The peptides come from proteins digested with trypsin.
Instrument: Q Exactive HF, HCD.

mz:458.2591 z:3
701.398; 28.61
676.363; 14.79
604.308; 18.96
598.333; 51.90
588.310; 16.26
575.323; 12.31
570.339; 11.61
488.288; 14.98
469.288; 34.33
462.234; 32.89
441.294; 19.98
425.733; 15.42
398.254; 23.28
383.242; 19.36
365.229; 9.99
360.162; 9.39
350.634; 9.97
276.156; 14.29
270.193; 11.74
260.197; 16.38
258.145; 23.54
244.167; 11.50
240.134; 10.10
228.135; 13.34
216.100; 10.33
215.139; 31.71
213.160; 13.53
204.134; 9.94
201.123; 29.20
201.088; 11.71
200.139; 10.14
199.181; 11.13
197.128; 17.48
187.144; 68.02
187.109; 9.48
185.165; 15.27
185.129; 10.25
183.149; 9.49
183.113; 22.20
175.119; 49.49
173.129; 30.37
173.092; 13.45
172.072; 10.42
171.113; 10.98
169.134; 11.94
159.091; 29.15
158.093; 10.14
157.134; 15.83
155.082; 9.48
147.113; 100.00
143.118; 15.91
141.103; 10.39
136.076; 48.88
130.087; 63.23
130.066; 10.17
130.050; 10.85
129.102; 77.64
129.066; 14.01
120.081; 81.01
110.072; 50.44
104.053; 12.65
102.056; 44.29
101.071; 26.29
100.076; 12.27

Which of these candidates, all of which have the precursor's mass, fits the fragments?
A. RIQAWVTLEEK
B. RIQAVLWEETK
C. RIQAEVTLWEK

Option: C; peptide: RIQAEVTLWEK.

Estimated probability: 99%
Interpreted peaks: imm. Q (101.071), imm. E (102.056), y1-18 (129.102), y2-17^2 (130.066), y1-17 (130.087), y1 (147.113), imm. W (159.091), y2-18 (258.145), b2 (270.193), y2 (276.156), b3 (398.254), a4 (441.294), y3 (462.234), b4 (469.288), a5 (570.339), y4 (575.323), b5 (598.333), y5 (676.363)